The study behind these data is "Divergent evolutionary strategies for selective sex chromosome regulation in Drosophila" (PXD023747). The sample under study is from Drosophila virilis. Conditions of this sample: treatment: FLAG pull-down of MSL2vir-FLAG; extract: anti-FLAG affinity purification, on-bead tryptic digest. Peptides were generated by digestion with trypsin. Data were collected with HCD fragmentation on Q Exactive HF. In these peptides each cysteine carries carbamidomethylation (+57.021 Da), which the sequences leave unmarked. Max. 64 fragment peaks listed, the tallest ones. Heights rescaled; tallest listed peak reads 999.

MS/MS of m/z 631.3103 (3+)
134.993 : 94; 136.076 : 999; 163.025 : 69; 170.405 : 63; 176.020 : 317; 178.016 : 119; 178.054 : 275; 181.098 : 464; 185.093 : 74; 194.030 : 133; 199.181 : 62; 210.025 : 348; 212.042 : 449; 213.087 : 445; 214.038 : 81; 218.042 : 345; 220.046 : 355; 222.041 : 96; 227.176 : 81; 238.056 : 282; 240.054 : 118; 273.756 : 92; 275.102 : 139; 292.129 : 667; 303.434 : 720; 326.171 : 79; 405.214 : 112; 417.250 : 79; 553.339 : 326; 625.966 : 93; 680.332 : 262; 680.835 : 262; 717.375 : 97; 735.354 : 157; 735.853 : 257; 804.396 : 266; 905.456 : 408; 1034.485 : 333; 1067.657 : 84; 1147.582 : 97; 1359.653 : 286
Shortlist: {"YQLQPDIETSYHIER": "99%"}
Mods: none
Elemental formula: C84H126N22O28
Precursor error: -1.1 ppm
Share of listed intensity explained: 50%
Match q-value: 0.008
Specificity: one end was not made by the enzyme
Peak assignments:
136.076 imm. Y
185.093 internal-PD-CO
213.087 internal-PD
275.102 b2-NH3
292.129 b2
326.171 internal-PDI
405.214 b3
417.250 y3
680.332 y11++
680.835 y11++ M+1
717.375 y5
735.354 y12-H2O++
735.853 y12-NH3++
804.396 y6
905.456 y7
1034.485 y8
1147.582 y9
1359.653 y11